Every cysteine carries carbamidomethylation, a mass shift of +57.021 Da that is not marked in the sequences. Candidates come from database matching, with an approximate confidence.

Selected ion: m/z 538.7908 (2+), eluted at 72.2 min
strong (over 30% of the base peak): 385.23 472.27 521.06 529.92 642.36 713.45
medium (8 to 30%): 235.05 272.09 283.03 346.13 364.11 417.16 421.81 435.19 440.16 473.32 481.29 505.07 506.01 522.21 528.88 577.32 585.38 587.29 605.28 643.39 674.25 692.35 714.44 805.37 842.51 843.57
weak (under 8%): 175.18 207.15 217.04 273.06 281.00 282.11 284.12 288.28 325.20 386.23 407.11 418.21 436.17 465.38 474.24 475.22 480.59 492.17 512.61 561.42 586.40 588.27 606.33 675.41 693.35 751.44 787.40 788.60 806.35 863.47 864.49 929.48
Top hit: FSEAGISLPR - 99%
Modified residues: none
Calculated mass: 1075.5662 Da
Bond coverage: 9 of 9
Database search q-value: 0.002
Species: Thermaerobacillus caldiproteolyticus
Cleavage: one end was not made by the enzyme
Residues the ladder does not order: none
Peak identities:
  175.18 y1+ +R
  272.09 y2+ +P
  385.23 y3+ +L
  472.27 y4+ +S
  585.38 y5+ +I
  642.36 y6+ +G
  713.45 y7+ +A
  842.51 y8+ +E
  421.81 y8++
  929.48 y9+ +S
  465.38 y9++
  235.05 b2+ +FS
  364.11 b3+ +E
  435.19 b4+ +A
  492.17 b5+ +G
  605.28 b6+ +I
  692.35 b7+ +S
  805.37 b8+ +L
  217.04 b2-H2O+
  346.13 b3-H2O+
  417.16 b4-H2O+
  587.29 b6-H2O+
  674.25 b7-H2O+
  787.40 b8-H2O+
  207.15 a2+
  407.11 a4+
  577.32 a6+
  529.92 precursor-H2O++
  386.23 y3+ M+1
  418.21 b4-H2O+ M+1
  436.17 b4+ M+1
  473.32 y4+ M+1
  586.40 y5+ M+1
  588.27 b6-H2O+ M+1
  606.33 b6+ M+1
  643.39 y6+ M+1
  675.41 b7-H2O+ M+1
  693.35 b7+ M+1
  714.44 y7+ M+1
  806.35 b8+ M+1
  843.57 y8+ M+1

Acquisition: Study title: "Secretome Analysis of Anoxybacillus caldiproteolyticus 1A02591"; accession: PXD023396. The biological material was derived from Thermaerobacillus caldiproteolyticus. Secreted proteases of a thermophilic deep-sea hydrothermal vent bacterium were surveyed to understand its role in organic nitrogen degradation. The strain was grown in casein medium and the culture supernatant proteome was analysed in a single run. Sample conditions: strain: 1A02591; material: culture supernatant (secretome); medium: casein medium (0.3% casein, 0.2% yeast extract, artificial seawater, pH 7.5); time: 12 h growth at 55°C; extract: TCA/acetone precipitated proteins, trypsin digest; genome: JAEILW000000000. Cleavage enzyme: trypsin. The instrument was LTQ Orbitrap Elite, and the fragmentation method was CID. Fragment m/z values are accurate only to about 0.5.